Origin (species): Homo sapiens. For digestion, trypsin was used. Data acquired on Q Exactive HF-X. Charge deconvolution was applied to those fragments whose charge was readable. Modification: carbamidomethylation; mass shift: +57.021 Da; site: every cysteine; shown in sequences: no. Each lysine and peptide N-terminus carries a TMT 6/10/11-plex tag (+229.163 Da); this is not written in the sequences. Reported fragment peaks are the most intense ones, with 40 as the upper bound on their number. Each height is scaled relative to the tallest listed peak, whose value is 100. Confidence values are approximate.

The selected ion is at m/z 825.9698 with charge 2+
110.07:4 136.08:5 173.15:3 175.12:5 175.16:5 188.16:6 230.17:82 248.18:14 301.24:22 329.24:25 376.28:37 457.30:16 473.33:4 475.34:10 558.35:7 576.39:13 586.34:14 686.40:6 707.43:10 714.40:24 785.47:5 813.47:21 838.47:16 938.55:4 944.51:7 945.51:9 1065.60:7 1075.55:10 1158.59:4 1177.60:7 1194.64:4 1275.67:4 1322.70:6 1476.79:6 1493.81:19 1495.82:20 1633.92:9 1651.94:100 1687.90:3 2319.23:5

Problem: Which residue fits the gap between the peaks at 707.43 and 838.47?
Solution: That is a gap of 131.04, so it matches methionine (M) (residue mass 131.04).

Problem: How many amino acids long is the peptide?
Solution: 10 amino acid residues.

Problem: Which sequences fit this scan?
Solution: VQEQVMMTVK
P(correct): 0.99
Close rivals: none

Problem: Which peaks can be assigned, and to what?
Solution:
  376.28 y1
  475.34 y2
  576.39 y3
  707.43 y4
  838.47 y5
  1065.60 y7
  1194.64 y8
  1322.70 y9
  329.24 b1
  457.30 b2
  586.34 b3
  714.40 b4
  813.47 b5
  944.51 b6
  1075.55 b7
  1275.67 b9
  1158.59 b8-H2O
  301.24 a1
  558.35 a3
  686.40 a4
  785.47 a5
  230.17 whole tag

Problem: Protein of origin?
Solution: Plakophilin-1 (PKP1, Q13835), residues 41 to 50.

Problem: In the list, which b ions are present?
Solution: b1, b2, b3, b4, b5, b6, b7 and b9.

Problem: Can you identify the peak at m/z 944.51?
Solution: Peak m/z 944.51 -> b6: the first 6 residues (VQEQVM), charge 1+.